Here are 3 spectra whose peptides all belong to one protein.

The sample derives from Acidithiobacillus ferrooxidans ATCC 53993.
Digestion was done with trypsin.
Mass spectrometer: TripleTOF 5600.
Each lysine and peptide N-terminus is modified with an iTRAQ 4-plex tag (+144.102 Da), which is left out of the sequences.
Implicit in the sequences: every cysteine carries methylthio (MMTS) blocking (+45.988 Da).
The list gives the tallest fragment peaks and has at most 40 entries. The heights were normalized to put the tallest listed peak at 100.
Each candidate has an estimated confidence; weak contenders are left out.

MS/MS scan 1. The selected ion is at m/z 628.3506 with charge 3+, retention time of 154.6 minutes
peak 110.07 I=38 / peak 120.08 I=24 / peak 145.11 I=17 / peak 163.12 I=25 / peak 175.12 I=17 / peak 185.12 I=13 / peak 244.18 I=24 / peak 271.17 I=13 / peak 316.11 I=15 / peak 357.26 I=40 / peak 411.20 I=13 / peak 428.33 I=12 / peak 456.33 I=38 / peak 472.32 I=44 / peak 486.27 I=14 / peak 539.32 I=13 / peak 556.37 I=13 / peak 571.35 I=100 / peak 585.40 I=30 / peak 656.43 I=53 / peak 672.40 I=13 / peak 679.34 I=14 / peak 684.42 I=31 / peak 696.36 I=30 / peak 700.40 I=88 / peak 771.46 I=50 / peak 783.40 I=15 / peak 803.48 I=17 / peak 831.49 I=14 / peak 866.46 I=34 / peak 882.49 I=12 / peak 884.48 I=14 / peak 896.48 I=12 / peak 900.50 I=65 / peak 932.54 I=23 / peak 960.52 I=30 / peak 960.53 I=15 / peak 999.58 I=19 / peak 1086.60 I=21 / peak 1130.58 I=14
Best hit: VLVDEPSVEDAIAILR - high, 99%
Peak assignments: [(571.35, "b4"), (700.40, "b5"), (900.50, "y8"), (656.43, "y6"), (771.46, "y7"), (472.32, "y4"), (357.26, "b2"), (456.33, "b3"), (866.46, "b7-18"), (585.40, "y5"), (244.18, "b1"), (1086.60, "y10"), (999.58, "y9"), (175.12, "y1"), (316.11, "internal EDA"), (884.48, "b7"), (672.40, "a5"), (271.17, "y2-17"), (428.33, "a3"), (882.49, "y8-18")]

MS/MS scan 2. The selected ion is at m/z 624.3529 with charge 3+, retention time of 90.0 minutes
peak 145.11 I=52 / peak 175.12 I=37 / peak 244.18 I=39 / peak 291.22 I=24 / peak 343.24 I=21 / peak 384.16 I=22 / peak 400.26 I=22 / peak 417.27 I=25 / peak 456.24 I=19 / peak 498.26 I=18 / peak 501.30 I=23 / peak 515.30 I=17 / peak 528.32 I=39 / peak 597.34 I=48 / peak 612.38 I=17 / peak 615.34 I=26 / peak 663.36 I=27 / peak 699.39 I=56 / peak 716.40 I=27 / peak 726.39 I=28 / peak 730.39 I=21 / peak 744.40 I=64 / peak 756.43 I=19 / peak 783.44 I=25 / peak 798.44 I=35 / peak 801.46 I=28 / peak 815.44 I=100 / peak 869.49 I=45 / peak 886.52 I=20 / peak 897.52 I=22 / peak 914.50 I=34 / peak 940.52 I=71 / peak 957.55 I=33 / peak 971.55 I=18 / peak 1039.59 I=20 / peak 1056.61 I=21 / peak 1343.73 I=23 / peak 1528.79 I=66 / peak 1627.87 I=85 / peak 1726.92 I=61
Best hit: VVGQSEAVAAVSNAIRR - high, 99%
Peak assignments: [(815.44, "b7"), (1627.87, "y16"), (940.52, "y9-17"), (744.40, "b6"), (699.39, "y6-17"), (597.34, "b5-18"), (869.49, "y8-17"), (528.32, "b4"), (244.18, "b1"), (175.12, "y1"), (914.50, "b8"), (957.55, "y9"), (726.39, "b6-18"), (663.36, "y13-18^2"), (716.40, "a6"), (1343.73, "y13"), (1056.61, "y10"), (343.24, "b2"), (1039.59, "y10-17"), (886.52, "y8")]

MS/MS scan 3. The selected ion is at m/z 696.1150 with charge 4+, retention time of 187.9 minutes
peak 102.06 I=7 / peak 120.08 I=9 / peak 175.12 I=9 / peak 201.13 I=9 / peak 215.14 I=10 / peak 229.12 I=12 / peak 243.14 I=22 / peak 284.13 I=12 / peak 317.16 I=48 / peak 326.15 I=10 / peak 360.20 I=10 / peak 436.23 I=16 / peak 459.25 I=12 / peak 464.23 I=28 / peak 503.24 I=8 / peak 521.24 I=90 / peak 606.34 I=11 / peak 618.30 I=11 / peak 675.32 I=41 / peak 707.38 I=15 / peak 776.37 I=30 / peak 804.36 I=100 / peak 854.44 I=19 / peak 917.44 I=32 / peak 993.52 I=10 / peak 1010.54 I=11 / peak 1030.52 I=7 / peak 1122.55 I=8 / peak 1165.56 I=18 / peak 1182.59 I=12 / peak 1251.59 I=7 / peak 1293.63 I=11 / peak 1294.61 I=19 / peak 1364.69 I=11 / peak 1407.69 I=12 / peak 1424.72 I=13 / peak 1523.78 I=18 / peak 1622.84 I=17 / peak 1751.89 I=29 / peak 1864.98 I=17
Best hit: GDFGPGEIIEVVLEGDRFTFVGQR - high, 99%
Peak assignments: [(804.36, "b7"), (521.24, "b4"), (317.16, "b2"), (675.32, "b6"), (917.44, "b8"), (776.37, "a7"), (1751.89, "y15"), (464.23, "b3"), (1294.61, "y11-17"), (854.44, "y7"), (1523.78, "y13"), (1165.56, "y10-17"), (1864.98, "y16"), (1622.84, "y14"), (436.23, "a3"), (707.38, "y6"), (1424.72, "y12"), (1407.69, "y12-17"), (1182.59, "y10"), (618.30, "b5"), (1293.63, "y11-18"), (1010.54, "y8"), (606.34, "y5"), (993.52, "y8-17"), (360.20, "y3"), (503.24, "b4-18"), (1030.52, "b9")]

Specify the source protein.
Chaperone protein ClpB (clpB, A0A2W1KKW6).

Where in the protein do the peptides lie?
VLVDEPSVEDAIAILR (336-351), VVGQSEAVAAVSNAIRR (575-591), GDFGPGEIIEVVLEGDRFTFVGQR (841-864).

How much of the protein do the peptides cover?
Coverage = 57/866 residues = 7%.